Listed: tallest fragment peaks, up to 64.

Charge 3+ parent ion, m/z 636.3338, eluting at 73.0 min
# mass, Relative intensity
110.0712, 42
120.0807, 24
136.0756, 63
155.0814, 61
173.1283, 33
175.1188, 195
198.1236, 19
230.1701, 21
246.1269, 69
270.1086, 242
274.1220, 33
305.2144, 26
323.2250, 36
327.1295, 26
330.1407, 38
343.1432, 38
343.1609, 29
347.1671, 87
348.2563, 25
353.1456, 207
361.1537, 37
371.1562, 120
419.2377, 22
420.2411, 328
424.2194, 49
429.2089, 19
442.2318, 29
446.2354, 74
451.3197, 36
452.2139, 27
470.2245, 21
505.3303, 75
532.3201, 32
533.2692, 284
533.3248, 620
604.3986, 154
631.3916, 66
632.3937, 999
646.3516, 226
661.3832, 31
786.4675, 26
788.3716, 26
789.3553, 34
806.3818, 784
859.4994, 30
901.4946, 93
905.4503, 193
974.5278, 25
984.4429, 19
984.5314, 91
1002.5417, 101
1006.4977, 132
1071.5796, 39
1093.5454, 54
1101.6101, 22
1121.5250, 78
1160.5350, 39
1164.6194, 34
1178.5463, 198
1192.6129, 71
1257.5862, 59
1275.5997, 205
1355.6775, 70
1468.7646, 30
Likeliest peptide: (+304.21)-DLVPGDTVC(+57.02)LSVGDR
Certainty: firm
Modifications: a TMTpro tag on the N-terminus and carbamidomethylation on C9
Formula: C74[13C]7H136N20[15N]2O28S
Calculated monoisotopic mass: 1905.9791 Da
Mass error: +0.3 ppm
Explained intensity: 83%
Cleavages seen: 13 of 14
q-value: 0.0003
Source protein: Calcium-transporting ATPase type 2C member 1 (Atp2c1, Q64566)
Organism: Rattus norvegicus
Stretches of unproven order: G13-D14
Labelled peaks: 155.0814 int(PG); 175.1188 y1; 246.1269 int(C(+57.02)L-CO); 270.1086 int(PGD); 274.1220 int(C(+57.02)L); 305.2144 intact tag; 330.1407 y3-NH3; 343.1432 int(TVC(+57.02)-H2O); 347.1671 y3; 361.1537 int(TVC(+57.02)); 371.1562 int(PGDT); 420.2411 b1; 429.2089 y4-NH3; 446.2354 y4; 470.2245 int(PGDTV); 505.3303 a2; 533.2692 y5; 533.3248 b2; 604.3986 a3; 632.3937 b3; 646.3516 y6; 786.4675 b5; 788.3716 y7-H2O; 789.3553 y7-NH3; 806.3818 y7; 901.4946 b6; 905.4503 y8; 984.5314 b7-H2O; 1002.5417 b7; 1006.4977 y9; 1101.6101 b8; 1121.5250 y10; 1160.5350 y11-H2O; 1178.5463 y11; 1257.5862 y12-H2O; 1275.5997 y12

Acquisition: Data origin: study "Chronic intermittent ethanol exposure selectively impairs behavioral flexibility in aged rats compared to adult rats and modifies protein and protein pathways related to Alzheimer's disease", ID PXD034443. The sample was taken from Rattus norvegicus. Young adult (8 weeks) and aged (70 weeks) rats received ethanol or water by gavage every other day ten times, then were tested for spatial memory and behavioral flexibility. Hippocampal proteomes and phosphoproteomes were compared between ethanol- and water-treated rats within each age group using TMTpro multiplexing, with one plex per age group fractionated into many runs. Experimental condition: material: hippocampus; time: aged (70 weeks old at start); tmt mix: ethanol gavage and water gavage rats; fraction: 18. The digestion used trypsin. What were the spectra measured on? Q Exactive HF.